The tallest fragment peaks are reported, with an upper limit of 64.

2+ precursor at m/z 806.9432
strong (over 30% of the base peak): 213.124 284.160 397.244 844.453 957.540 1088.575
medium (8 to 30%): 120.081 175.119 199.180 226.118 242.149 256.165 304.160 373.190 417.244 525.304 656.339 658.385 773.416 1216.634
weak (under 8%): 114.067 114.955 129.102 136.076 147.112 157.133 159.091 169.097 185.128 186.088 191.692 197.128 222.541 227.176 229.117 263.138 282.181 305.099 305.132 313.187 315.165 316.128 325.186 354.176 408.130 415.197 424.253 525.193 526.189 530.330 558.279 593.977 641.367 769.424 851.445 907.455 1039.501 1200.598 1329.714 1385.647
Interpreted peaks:
m/z 175.119: y1
m/z 304.160: y2
m/z 417.244: y3
m/z 530.330: y4
m/z 658.385: y5
m/z 773.416: y6
m/z 844.453: y7
m/z 957.540: y8
m/z 1088.575: y9
m/z 1216.634: y10
m/z 1329.714: y11
m/z 213.124: b2
m/z 284.160: b3
m/z 397.244: b4
m/z 525.304: b5
m/z 656.339: b6
m/z 769.424: b7
m/z 641.367: y5-NH3
m/z 185.128: a2
m/z 256.165: a3
m/z 199.180: int. LI-CO
m/z 227.176: int. LI
m/z 242.149: int. LQ
m/z 313.187: int. ALQ
m/z 373.190: int. LQM
Possible peptides:
1) (fo)-IAALQMLADQLIER, 90%
Formula: C70H121N19O22S
Calculated monoisotopic mass: 1611.8654 Da
Precursor error: +4.0 ppm
Intensity explained: 78%
Bonds covered: 12 of 13
From protein: Spectrin alpha chain (PSYICH_LOCUS6512, A0A9P0G8J2)
Stretches of unproven order: I1-A2

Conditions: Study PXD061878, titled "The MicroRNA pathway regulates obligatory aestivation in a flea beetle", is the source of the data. Species: Psylliodes chrysocephalus. Experimental condition: material: whole body, adult females (pool of 4). Peptides were produced with trypsin as the protease. The mass spectrometer used was Q Exactive, with HCD as the fragmentation method.